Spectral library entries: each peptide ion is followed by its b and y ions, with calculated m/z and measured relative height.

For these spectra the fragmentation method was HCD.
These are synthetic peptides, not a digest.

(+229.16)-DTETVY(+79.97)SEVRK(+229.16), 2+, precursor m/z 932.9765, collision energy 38
345.197 <100> b1
376.276 <98> y1
446.245 <30> b2
532.377 <21> y2
545.778 <5> y6 2+
575.287 <65> b3
631.445 <75> y3
645.836 <9> y8 2+
676.335 <41> b4
745.342 <27> b10 2+
760.882 <27> y10 2+
775.404 <29> b5
847.520 <13> y5
1018.433 <7> b6
1090.550 <9> y6
1234.508 <12> b8
1290.666 <12> y8
1333.576 <8> b9
1520.756 <18> y10

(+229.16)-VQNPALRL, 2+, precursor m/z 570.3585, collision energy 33
132.102 <3> y1
288.203 <5> y2
329.239 <42> b1
401.287 <4> y3
457.297 <26> b2
504.811 <86> b7 2+
569.377 <31> y5
571.340 <100> b3
683.420 <11> y6
739.430 <43> b5
811.478 <45> y7
852.514 <20> b6

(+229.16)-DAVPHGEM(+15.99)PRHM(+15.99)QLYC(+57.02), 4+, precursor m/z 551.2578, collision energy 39
179.048 <91> y1
342.112 <20> y2
345.197 <14> b1
375.211 <23> b5 2+
403.722 <13> b6 2+
416.234 <41> b2
445.894 <4> b10 3+
468.243 <12> b7 2+
491.580 <21> b11 3+
515.303 <100> b3
540.592 <29> b12 3+
541.761 <8> b8 2+
583.278 <17> b13 3+
612.355 <6> b4
620.973 <1> b14 3+
668.337 <6> b10 2+
736.867 <6> b11 2+
749.414 <3> b5

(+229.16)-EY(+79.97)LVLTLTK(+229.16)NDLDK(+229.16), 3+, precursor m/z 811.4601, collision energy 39
359.213 <21> b1
360.210 <3> y4 2+
376.276 <100> y1
491.303 <13> y2
595.861 <12> y6 2+
602.242 <16> b2
604.387 <39> y3
646.385 <20> y7 2+
702.927 <13> y8 2+
715.327 <21> b3
719.414 <11> y4
753.451 <20> y9 2+
800.462 <7> b9 2+
809.993 <20> y10 2+
814.395 <31> b4
833.457 <18> y5
857.483 <5> b10 2+
859.527 <11> y11 2+
914.997 <29> b11 2+
927.479 <17> b5
971.539 <5> b12 2+
1028.527 <6> b6
1029.052 <27> b13 2+
1037.584 <6> y13 2+
1190.714 <2> y6
1291.762 <3> y7

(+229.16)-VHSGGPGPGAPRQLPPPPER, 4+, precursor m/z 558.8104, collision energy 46
175.119 <70> y1
233.652 <65> b2 2+
249.637 <5> y4 2+
277.168 <20> b3 2+
305.679 <33> b4 2+
329.239 <100> b1
334.190 <60> b5 2+
401.214 <16> y3
411.227 <6> b7 2+
466.298 <50> b2
476.595 <8> b13 3+
488.264 <7> b9 2+
498.267 <43> y4
553.330 <15> b3
593.838 <12> y10 2+
595.320 <38> y5
610.351 <28> b4
629.357 <7> y11 2+
650.360 <11> b12 2+
657.867 <13> y12 2+
667.372 <48> b5
692.373 <69> y6
706.394 <34> y13 2+
714.389 <8> b13 2+
734.905 <46> y14 2+
783.431 <10> y15 2+
805.457 <9> y7
840.452 <7> y17 2+
933.515 <6> y8

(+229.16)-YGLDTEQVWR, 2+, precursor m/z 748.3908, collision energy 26
175.119 <41> y1
361.198 <6> y2
393.234 <27> b1
450.255 <26> b2
460.267 <3> y3
563.339 <13> b3
588.325 <32> y4
678.366 <100> b4
779.414 <16> b5
818.416 <98> y6
908.456 <32> b6
933.442 <11> y7
1036.515 <33> b7
1103.548 <40> y9
1135.583 <43> b8
1321.663 <23> b9

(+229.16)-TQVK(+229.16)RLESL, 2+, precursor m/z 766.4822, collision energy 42
132.102 <6> y1
219.134 <4> y2
331.218 <65> b1
458.305 <15> b4 2+
459.276 <100> b2
536.356 <49> b5 2+
558.345 <48> b3
592.898 <7> b6 2+
601.377 <9> y8 2+
617.362 <25> y5
657.419 <55> b7 2+
700.935 <22> b8 2+
974.620 <15> y6
1073.688 <15> y7
1201.747 <27> y8

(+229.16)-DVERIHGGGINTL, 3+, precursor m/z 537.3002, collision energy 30
132.102 <9> y1
233.150 <14> y2
345.197 <2> b1
365.208 <2> b4 2+
490.280 <8> b6 2+
518.790 <2> b7 2+
547.301 <4> b8 2+
575.812 <33> b9 2+
632.354 <53> b10 2+
633.352 <6> y12 2+
689.375 <100> b11 2+
739.899 <16> b12 2+

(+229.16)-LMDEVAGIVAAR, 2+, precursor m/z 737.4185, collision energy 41
175.119 <88> y1
246.156 <12> y2
317.193 <14> y3
343.254 <57> b1
416.262 <12> y4
474.295 <17> b2
529.346 <5> y5
586.367 <13> y6
589.322 <68> b3
657.404 <20> y7
718.364 <64> b4
756.473 <26> y8
817.433 <38> b5
885.515 <71> y9
888.470 <24> b6
945.491 <100> b7
1000.542 <23> y10
1058.575 <26> b8
1131.583 <38> y11
1157.644 <9> b9
1228.681 <4> b10

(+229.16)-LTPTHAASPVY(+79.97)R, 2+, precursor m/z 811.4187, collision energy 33
175.119 <48> y1
343.254 <69> b1
418.149 <5> y2
444.302 <100> b2
461.271 <4> b7 2+
504.787 <9> b8 2+
541.245 <4> y9 2+
589.771 <11> y10 2+
602.848 <10> b10 2+
614.270 <27> y4
640.295 <23> y11 2+
642.402 <13> b4
701.302 <23> y5
724.363 <5> b11 2+
772.339 <25> y6
843.376 <24> y7
850.498 <13> b6
921.536 <16> b7
980.435 <10> y8
1008.568 <14> b8
1081.483 <11> y9
1178.535 <67> y10
1279.583 <21> y11
1447.718 <10> b11

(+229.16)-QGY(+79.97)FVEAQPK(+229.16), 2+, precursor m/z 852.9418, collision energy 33
358.229 <27> b1
376.276 <9> y1
415.250 <7> b2
473.328 <100> y2
601.387 <9> y3
658.280 <9> b3
672.424 <16> y4
801.467 <10> y5
805.348 <10> b4
900.535 <5> y6
904.417 <11> b5
1033.459 <15> b6
1047.604 <4> y7
1104.496 <12> b7
1232.555 <26> b8
1290.633 <1> y8
1347.655 <7> y9

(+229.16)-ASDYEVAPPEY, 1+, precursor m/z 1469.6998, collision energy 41
301.207 <13> b1
311.124 <1> y2
388.239 <8> b2
408.177 <9> y3
503.266 <100> b3
505.229 <8> y4
666.330 <35> b4
795.372 <65> b5
894.441 <6> b6